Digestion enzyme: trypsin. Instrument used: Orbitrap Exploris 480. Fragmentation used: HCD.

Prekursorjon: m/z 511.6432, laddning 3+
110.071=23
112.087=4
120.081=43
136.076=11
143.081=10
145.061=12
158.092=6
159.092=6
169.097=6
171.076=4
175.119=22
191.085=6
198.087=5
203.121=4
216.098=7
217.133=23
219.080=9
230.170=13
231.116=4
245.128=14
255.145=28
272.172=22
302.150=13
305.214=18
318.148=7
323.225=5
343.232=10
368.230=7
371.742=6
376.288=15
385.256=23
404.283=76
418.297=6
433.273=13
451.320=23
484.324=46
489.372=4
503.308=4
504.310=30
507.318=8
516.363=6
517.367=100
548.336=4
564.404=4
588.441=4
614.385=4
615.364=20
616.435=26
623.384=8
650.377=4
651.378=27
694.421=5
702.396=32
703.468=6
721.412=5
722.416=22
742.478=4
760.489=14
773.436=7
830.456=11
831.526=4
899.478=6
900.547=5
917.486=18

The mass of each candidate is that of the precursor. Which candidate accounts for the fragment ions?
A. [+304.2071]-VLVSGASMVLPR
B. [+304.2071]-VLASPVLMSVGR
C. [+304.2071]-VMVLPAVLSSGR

A, [+304.2071]-VLVSGASMVLPR.

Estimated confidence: 99%
Identified fragments:
112.087  immonium R-NH3
145.061  internal SG
158.092  y1-NH3+
175.119  y1+
191.085  internal SM-CO
198.087  internal SGA-H2O
203.121  internal MV-CO
216.098  internal SGA
219.080  internal SM
231.116  internal MV
255.145  y2-NH3+
272.172  y2+
305.214  whole tag
318.148  internal SMV
368.230  y3-NH3+
376.288  a1+
385.256  y3+
404.283  b1+
484.324  y4+
489.372  a2+
517.367  b2+
588.441  a3+
615.364  y5+
616.435  b3+
702.396  y6+
703.468  b4+
742.478  b5-H2O+
760.489  b5+
773.436  y7+
830.456  y8+
831.526  b6+
899.478  y9-H2O+
900.547  b7-H2O+
917.486  y9+